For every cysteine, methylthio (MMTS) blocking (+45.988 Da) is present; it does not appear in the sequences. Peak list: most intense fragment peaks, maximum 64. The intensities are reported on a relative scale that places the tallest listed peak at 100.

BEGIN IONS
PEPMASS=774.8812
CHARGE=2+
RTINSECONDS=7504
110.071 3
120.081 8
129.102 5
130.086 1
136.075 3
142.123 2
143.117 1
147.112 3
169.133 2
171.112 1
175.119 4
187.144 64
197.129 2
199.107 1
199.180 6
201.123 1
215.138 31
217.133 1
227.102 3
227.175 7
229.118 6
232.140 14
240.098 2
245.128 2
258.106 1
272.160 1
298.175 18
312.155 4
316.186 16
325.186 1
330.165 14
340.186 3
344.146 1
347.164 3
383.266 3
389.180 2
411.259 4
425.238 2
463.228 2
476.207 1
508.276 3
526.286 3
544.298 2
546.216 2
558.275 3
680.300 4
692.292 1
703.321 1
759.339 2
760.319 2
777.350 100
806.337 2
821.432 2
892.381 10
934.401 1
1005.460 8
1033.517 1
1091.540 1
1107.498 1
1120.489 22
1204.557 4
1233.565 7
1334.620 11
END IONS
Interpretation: TITIDLDPGFEDGR (secure, 99%)
Elemental formula: C67H105N17O25
Calculated mass: 1547.7468 Da
Bonds covered: 11 of 13
What each peak is:
120.08	imm F
175.12	y1
187.14	a2
197.13	b2-H2O
201.12	ID-CO internal
215.14	b2
229.12	ID internal
232.14	y2
298.18	b3-H2O
312.16	TID-H2O internal
316.19	b3
330.17	TID internal
344.15	DLD internal
347.16	y3
389.18	y7++
411.26	b4-H2O
476.21	y4
526.29	b5-H2O
544.30	b5
546.22	PGFED internal
680.30	y6
759.34	y7-H2O
760.32	y7-NH3
777.35	y7
892.38	y8
1005.46	y9
1120.49	y10
1233.57	y11
1334.62	y12

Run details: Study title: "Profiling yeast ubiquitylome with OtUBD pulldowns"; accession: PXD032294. The sample analysed here came from Saccharomyces cerevisiae. The sample: material: whole cell lysate, affinity pulldown eluate; medium: YPD; time: mid-exponential phase. Proteolytic enzyme: trypsin. The instrument in this experiment was Q Exactive.